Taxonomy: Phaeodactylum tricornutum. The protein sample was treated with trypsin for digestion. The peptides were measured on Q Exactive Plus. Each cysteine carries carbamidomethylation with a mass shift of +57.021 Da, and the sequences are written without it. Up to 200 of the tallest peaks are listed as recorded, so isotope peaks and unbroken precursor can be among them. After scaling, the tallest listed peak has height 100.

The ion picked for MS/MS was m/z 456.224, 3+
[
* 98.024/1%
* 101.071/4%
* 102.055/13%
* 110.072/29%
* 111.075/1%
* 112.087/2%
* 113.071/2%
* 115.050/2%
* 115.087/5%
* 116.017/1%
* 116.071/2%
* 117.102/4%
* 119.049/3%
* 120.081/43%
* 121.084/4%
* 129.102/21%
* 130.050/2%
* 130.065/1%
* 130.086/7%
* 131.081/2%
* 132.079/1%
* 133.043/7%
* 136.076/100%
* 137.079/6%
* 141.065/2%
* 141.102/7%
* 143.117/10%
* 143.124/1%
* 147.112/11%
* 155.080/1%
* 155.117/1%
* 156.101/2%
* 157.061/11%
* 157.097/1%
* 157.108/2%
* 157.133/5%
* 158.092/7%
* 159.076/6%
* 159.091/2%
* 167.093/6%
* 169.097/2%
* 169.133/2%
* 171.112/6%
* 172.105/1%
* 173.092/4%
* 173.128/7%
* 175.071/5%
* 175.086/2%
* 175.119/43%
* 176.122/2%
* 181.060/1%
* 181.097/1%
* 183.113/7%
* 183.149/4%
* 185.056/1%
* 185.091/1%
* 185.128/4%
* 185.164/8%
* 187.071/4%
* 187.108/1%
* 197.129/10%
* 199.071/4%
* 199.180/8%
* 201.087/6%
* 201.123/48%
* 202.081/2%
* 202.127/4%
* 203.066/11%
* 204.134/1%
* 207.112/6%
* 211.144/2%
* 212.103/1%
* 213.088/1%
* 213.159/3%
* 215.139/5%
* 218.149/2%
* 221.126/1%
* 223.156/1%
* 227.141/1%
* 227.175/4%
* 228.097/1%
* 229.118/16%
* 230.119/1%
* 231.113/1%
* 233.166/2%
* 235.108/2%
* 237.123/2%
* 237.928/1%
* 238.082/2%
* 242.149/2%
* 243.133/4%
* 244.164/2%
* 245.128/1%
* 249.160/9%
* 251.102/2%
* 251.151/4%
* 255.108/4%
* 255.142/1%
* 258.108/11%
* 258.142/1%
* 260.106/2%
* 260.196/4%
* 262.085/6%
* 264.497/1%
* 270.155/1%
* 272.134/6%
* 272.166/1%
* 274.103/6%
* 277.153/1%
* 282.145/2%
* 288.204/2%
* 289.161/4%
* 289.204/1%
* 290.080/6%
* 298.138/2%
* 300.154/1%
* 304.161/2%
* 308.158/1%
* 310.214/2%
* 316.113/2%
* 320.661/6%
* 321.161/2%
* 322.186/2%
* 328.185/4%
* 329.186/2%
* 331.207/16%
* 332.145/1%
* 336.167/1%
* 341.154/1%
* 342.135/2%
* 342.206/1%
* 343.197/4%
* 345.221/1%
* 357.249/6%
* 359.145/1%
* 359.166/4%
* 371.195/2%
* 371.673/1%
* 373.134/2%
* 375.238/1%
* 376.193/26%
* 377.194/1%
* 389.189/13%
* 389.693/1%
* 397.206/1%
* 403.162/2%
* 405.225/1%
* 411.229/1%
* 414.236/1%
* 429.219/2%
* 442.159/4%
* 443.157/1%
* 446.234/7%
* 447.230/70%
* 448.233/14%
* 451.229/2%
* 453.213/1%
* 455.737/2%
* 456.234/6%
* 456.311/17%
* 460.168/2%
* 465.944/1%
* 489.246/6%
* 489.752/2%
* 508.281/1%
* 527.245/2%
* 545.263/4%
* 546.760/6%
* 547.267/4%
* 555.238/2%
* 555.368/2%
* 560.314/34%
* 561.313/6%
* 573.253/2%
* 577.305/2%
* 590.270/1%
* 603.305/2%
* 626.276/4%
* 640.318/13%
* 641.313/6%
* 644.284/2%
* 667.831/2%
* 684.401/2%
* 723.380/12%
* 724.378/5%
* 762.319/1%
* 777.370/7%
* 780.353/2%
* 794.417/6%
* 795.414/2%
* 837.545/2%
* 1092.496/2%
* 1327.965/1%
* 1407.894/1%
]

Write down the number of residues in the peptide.
Its length is 13 residues.

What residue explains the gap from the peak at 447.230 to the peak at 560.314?
The separation is 113.084, consistent with leucine or isoleucine (L/I) at residue mass 113.084.

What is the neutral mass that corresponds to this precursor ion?
The m/z less the proton mass (1.00728), all multiplied by 3, is 1365.650 Da.

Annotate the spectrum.
175.119 [y1 +R]; 289.161 [y2 +N]; 376.193 [y3 +S]; 447.230 [y4 +A]; 560.314 [y5 +L]; 723.380 [y6 +Y]; 794.417 [y7 +A]; 640.318 [y12++]; 203.066 [b2 +SD]; 274.103 [b3 +A]; 460.168 [b5 +EG]; 573.253 [b6 +L]; 644.284 [b7 +A]; 157.108 [y1-H2O]; 158.092 [y1-NH3]; 272.134 [y2-NH3]; 359.166 [y3-NH3]; 429.219 [y4-H2O]; 185.056 [b2-H2O]; 442.159 [b5-H2O]; 555.238 [b6-H2O]; 626.276 [b7-H2O]; 175.071 [a2]; 131.081 [int. AS-CO]; 141.065 [int. AS-H2O]; 143.117 [int. GL-CO]; 157.133 [int. LA-CO]; 159.076 [int. AS]; 171.112 [int. GL]; 173.092 [int. AE-CO]; 185.128 [int. LA]; 187.071 [int. DA]; 201.087 [int. AE]; 202.081 [int. SN]; 207.112 [int. AY-CO]; 235.108 [int. AY]; 242.149 [int. GLA]; 249.160 [int. YL-CO]; 258.108 [int. AEG]; 277.153 [int. YL]; 282.145 [int. EGL-H2O]; 300.154 [int. EGL]; 316.113 [int. DAE]; 371.195 [int. AEGL]; 373.134 [int. DAEG]; 102.055 [imm. E]; 112.087 [imm. R-NH3]; 136.076 [imm. Y]; 137.079 [imm. Y isotope]; 176.122 [y1 isotope]; 377.194 [y3 isotope]; 448.233 [y4 isotope]; 561.313 [y5 isotope]; 724.378 [y6 isotope]; 795.414 [y7 isotope]

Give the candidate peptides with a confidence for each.
  SDAEGLAYLASNR (confidence 0.99)

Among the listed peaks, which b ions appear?
b2, b3, b5, b6 and b7.

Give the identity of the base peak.
That's imm. Y at m/z 136.076, in other words the immonium ion of tyrosine.